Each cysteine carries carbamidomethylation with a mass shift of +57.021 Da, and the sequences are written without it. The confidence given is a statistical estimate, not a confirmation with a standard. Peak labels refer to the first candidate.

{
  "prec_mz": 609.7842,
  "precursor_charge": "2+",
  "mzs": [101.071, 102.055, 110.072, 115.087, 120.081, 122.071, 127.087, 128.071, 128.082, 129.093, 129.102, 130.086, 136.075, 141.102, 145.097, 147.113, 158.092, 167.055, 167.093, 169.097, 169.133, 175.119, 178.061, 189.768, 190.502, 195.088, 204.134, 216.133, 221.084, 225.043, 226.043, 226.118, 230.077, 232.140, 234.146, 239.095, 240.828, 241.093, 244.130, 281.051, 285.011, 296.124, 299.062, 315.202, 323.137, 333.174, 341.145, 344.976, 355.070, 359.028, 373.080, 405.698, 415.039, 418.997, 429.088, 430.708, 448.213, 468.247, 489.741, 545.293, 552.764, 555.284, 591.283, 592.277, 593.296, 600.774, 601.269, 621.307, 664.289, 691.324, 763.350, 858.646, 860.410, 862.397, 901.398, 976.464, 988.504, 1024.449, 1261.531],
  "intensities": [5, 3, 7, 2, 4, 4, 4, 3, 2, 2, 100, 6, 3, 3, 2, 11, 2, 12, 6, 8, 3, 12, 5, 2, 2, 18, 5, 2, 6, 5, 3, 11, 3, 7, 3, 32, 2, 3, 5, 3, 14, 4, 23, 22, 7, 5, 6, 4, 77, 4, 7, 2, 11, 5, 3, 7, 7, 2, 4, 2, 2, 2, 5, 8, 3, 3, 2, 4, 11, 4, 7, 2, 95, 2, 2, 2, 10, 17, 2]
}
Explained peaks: {"y1": 175.12, "y2": 232.14, "y4": 448.21, "y6": 664.29, "y7": 763.35, "y8": 860.41, "y8^2": 430.71, "y9": 988.50, "y1-NH3": 158.09, "b3-H2O": 341.15, "p-H2O^2": 600.77, "p-NH3^2": 601.27, "immonium E": 102.06}
ID: DDKPVTDSEGR, very strong
Elemental formula: C48H79N15O22 | Share of listed intensity explained: 24% | Cleavages seen: 7 of 10

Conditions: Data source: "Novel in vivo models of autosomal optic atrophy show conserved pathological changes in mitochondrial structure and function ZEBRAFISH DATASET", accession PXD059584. Sample species: Danio rerio. Sample conditions: material: larval heads. enzyme=trypsin. Instrument: Q Exactive. Fragments with a clear isotope pattern were recalculated as singly charged ions.